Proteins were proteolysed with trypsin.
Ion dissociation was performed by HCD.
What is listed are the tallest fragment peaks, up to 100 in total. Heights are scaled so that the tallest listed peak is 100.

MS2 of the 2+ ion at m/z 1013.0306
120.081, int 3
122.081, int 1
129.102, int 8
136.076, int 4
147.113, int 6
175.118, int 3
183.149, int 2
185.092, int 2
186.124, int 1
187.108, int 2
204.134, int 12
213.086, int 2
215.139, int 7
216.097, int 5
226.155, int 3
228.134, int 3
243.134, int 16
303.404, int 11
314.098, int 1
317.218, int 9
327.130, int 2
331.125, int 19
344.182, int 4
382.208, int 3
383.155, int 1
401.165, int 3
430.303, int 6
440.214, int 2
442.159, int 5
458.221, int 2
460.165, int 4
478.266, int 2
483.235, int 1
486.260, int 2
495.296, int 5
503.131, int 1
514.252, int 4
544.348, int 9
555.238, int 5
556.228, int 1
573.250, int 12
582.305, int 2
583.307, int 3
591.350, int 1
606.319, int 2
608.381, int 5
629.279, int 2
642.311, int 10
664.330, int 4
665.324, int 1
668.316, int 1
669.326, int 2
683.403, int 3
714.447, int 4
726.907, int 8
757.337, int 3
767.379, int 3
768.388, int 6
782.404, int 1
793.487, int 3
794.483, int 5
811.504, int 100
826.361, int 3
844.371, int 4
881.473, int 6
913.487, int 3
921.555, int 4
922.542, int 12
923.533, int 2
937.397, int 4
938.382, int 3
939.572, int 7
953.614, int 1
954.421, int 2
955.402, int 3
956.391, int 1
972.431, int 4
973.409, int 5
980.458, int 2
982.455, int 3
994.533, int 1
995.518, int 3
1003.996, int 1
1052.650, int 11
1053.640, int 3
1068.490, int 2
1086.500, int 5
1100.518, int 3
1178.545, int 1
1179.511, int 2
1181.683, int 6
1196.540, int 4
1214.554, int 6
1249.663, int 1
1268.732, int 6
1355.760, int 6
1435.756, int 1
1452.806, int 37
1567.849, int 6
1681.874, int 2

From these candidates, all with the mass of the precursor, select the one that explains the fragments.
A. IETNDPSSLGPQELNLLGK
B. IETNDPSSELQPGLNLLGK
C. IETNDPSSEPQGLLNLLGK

B; IETNDPSSELQPGLNLLGK.

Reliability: 0.99
Fragment assignments: y1 at 147.113, y2 at 204.134, y3 at 317.218, y4 at 430.303, y5 at 544.348, y7 at 714.447, y8 at 811.504, y9 at 939.572, y10 at 1052.650, y11 at 1181.683, y11++ at 591.350, y12 at 1268.732, y13 at 1355.760, y14 at 1452.806, y14++ at 726.907, y15 at 1567.849, y16 at 1681.874, b2 at 243.134, b3 at 344.182, b4 at 458.221, b5 at 573.250, b7 at 757.337, b8 at 844.371, b9 at 973.409, b10 at 1086.500, b11 at 1214.554, y1-H2O at 129.102, y2-H2O at 186.124, y2-NH3 at 187.108, y8-NH3 at 794.483, y9-NH3 at 922.542, b4-H2O at 440.214, b5-H2O at 555.238, b5-NH3 at 556.228, b8-H2O at 826.361, b9-H2O at 955.402, b9-NH3 at 956.391, b10-H2O at 1068.490, b11-H2O at 1196.540, a2 at 215.139, internal-PS at 185.092, internal-DP at 213.086, internal-TN at 216.097, internal-LN at 228.134, internal-NDP at 327.130, internal-TND at 331.125, internal-PGLN at 382.208, internal-PSSE at 401.165, internal-ETND at 460.165, internal-PGLNL at 495.296, internal-PSSEL at 514.252, internal-PGLNLL at 608.381, internal-PSSELQ at 642.311